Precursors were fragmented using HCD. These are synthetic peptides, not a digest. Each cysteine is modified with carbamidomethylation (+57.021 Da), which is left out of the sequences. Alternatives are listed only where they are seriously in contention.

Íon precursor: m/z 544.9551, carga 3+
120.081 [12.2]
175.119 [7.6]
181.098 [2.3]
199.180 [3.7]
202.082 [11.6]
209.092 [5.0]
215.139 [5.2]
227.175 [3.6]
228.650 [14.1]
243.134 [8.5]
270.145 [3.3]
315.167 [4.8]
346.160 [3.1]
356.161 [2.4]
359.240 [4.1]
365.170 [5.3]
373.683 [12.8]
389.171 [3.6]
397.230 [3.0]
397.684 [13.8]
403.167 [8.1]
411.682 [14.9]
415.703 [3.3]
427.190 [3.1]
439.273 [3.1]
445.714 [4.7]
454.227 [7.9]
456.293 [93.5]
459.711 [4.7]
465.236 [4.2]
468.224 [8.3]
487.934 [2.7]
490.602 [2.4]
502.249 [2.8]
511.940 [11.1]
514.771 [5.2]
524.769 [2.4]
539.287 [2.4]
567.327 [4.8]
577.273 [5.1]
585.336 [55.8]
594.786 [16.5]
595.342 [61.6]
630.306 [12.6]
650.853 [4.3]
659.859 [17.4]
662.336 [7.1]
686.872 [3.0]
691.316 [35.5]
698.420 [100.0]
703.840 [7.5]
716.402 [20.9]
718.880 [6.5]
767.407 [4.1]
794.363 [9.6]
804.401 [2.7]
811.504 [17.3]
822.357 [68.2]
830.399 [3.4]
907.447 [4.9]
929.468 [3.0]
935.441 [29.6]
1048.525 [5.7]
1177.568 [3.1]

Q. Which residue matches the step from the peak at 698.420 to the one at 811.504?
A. The two peaks differ by 113.084; this matches leucine or isoleucine (L/I), residue mass 113.084.

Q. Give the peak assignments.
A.
  175.119 y1+
  359.240 y3+
  456.293 y4+
  228.650 y4++
  585.336 y5+
  698.420 y6+
  811.504 y7+
  577.273 b5+
  691.316 b6+
  346.160 b6++
  822.357 b7+
  411.682 b7++
  935.441 b8+
  468.224 b8++
  1048.525 b9+
  524.769 b9++
  1177.568 b10+
  567.327 y5-H2O+
  403.167 b7-NH3++
  459.711 b8-NH3++
  794.363 a7+
  907.447 a8+
  199.180 internal-LL-CO
  215.139 internal-LE-CO
  227.175 internal-LL
  243.134 internal-LE
  120.081 imm F

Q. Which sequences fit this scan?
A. FRSGENMLLEPALR [99%]

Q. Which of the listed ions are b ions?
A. b5, b6, b7, b8, b9 and b10.

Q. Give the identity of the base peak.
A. Peak at m/z 698.420, assigned y6+: the last 6 residues (LEPALR), charge 1+.

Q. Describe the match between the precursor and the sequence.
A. Compared with the calculated m/z (544.9557), the error amounts to -1.2 ppm.

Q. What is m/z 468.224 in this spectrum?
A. That peak, m/z 468.224, is b8++: the first 8 residues (FRSGENML), charge 2+.